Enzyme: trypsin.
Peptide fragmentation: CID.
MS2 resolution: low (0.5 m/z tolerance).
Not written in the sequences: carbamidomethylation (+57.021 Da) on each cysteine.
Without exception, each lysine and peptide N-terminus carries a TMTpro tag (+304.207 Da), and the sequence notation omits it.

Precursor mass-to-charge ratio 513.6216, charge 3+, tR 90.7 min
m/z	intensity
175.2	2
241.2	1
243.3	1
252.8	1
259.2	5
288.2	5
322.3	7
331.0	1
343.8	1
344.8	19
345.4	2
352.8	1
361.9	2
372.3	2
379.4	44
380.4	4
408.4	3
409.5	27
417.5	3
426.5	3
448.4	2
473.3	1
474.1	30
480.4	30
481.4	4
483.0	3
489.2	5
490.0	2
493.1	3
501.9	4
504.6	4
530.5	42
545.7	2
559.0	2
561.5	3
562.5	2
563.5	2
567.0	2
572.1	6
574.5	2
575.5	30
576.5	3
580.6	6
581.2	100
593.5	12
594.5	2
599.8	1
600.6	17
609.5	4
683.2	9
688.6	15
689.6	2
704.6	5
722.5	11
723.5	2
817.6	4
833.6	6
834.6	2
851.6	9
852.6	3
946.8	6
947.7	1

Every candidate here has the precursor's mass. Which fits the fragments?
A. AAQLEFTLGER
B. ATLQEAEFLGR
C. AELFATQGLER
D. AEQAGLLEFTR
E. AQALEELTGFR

AQALEELTGFR, listed as E. A count of matched b and y ions gives 11 for A, 2 for B, 3 for C, 2 for D and 15 for E.

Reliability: confident
Fragment matches: 322.3 is y2+ | 344.8 is b4++ | 379.4 is y3+ | 380.4 is y3+ isotope | 409.5 is b5++ | 426.5 is y7++ | 474.1 is b6++ | 480.4 is y4+ | 481.4 is y4+ isotope | 483.0 is y8++ | 504.6 is b2+ | 530.5 is b7++ | 572.1 is b8-H2O++ | 575.5 is b3+ | 581.2 is b8++ | 593.5 is y5+ | 594.5 is y5+ isotope | 600.6 is b9-H2O++ | 609.5 is b9++ | 683.2 is b10++ | 688.6 is b4+ | 689.6 is b4+ isotope | 704.6 is y6-H2O+ | 722.5 is y6+ | 723.5 is y6+ isotope | 817.6 is b5+ | 833.6 is y7-H2O+ | 834.6 is y7-H2O+ isotope | 851.6 is y7+ | 852.6 is y7+ isotope | 946.8 is b6+ | 947.7 is b6+ isotope